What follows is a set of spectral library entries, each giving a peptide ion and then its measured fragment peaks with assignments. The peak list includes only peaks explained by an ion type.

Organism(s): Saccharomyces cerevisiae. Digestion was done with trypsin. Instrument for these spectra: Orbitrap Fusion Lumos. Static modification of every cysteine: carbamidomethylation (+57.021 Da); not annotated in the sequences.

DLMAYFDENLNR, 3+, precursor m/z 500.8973
```
m/z = 120.081 | abundance = 36 | ion = imm. F
m/z = 136.076 | abundance = 34 | ion = imm. Y
m/z = 175.090 | abundance = 12 | ion = internal MA-CO
m/z = 175.119 | abundance = 9 | ion = y1
m/z = 201.123 | abundance = 100 | ion = a2
m/z = 203.085 | abundance = 12 | ion = internal MA
m/z = 207.113 | abundance = 18 | ion = internal AY-CO
m/z = 217.082 | abundance = 4 | ion = internal DE-CO
m/z = 226.082 | abundance = 3 | ion = internal EN-H2O
m/z = 229.118 | abundance = 36 | ion = b2
m/z = 235.108 | abundance = 10 | ion = internal AY
m/z = 244.093 | abundance = 3 | ion = internal EN
m/z = 245.077 | abundance = 6 | ion = internal DE
m/z = 263.102 | abundance = 10 | ion = internal FD
m/z = 272.135 | abundance = 9 | ion = y2-NH3
m/z = 283.144 | abundance = 13 | ion = internal YF-CO
m/z = 289.162 | abundance = 28 | ion = y2
m/z = 311.139 | abundance = 5 | ion = internal YF
m/z = 360.159 | abundance = 28 | ion = b3
m/z = 366.148 | abundance = 13 | ion = internal MAY
m/z = 385.218 | abundance = 3 | ion = y3-NH3
m/z = 402.246 | abundance = 38 | ion = y3
m/z = 426.166 | abundance = 8 | ion = internal YFD
m/z = 431.196 | abundance = 32 | ion = b4
m/z = 497.203 | abundance = 5 | ion = internal AYFD
m/z = 499.263 | abundance = 12 | ion = y4-NH3
m/z = 516.289 | abundance = 60 | ion = y4
m/z = 566.266 | abundance = 5 | ion = a5
m/z = 594.259 | abundance = 11 | ion = b5
m/z = 627.320 | abundance = 11 | ion = y5-H2O
m/z = 628.308 | abundance = 14 | ion = y5-NH3
m/z = 645.332 | abundance = 41 | ion = y5
m/z = 741.328 | abundance = 3 | ion = b6
m/z = 742.346 | abundance = 8 | ion = y6-H2O
m/z = 743.333 | abundance = 18 | ion = y6-NH3
m/z = 760.359 | abundance = 66 | ion = y6
m/z = 889.413 | abundance = 5 | ion = y7-H2O
m/z = 890.403 | abundance = 9 | ion = y7-NH3
m/z = 907.427 | abundance = 52 | ion = y7
m/z = 1053.471 | abundance = 4 | ion = y8-NH3
m/z = 1070.490 | abundance = 22 | ion = y8
m/z = 1141.526 | abundance = 8 | ion = y9
```
Assignment confidence: 99%